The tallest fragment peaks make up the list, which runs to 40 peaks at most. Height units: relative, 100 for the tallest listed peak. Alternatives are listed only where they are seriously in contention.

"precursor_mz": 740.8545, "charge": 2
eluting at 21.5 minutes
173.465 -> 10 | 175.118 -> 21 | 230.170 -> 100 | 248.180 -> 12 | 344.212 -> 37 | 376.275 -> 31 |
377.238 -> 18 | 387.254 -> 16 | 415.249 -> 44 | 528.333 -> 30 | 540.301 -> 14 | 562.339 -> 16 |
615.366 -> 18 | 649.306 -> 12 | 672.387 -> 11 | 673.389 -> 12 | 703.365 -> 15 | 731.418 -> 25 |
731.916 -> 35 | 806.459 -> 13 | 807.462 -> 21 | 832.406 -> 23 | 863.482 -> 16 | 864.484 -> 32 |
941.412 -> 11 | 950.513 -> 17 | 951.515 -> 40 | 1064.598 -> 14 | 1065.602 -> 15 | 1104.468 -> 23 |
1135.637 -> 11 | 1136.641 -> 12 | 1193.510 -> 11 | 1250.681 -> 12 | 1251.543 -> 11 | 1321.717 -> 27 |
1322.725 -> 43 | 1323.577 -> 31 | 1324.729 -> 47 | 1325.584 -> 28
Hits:
#1 (tmt)-FYYEC(cam)SNLR: confident, 99%
Modifications: a TMT 6/10/11-plex tag on the N-terminus and carbamidomethylation on C5 | Formula: C64[13C]4H98N15[15N]O19S | Precursor error: -5.1 ppm | Share of listed intensity explained: 26% | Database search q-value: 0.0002 | Precursor neutral mass: 1479.694 Da | Residues the ladder does not order: C5-N7
Fragment matches:
230.170: whole tag
1104.468: y8
832.406: b4
175.118: y1
377.238: b1
703.365: b3
540.301: b2
649.306: y5
941.412: y7
1193.510: b7
Looks chimeric with: (tmt)-NALSGPFGEK(tmt), charge 2, m/z 739.42; its peaks: y1 376.275, b2 415.249, b3 528.333, y3 562.339, b4 615.366, b5 672.387, y5 806.459, y6 863.482, y7 950.513

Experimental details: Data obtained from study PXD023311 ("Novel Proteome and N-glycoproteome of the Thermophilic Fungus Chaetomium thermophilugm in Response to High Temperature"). Sample: Thermochaetoides thermophila. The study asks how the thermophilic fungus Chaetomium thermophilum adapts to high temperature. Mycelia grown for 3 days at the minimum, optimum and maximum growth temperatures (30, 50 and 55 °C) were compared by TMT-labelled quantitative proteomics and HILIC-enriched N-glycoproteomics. Recorded for this sample: strain: CGMCC 3.17990; material: mycelium; medium: CCM medium; time: 3 days growth; temperature: 30, 50 and 55 °C mixed in one TMT set; fraction: 10. Enzyme: trypsin. Precursors were fragmented using HCD; instrument: Q Exactive Plus.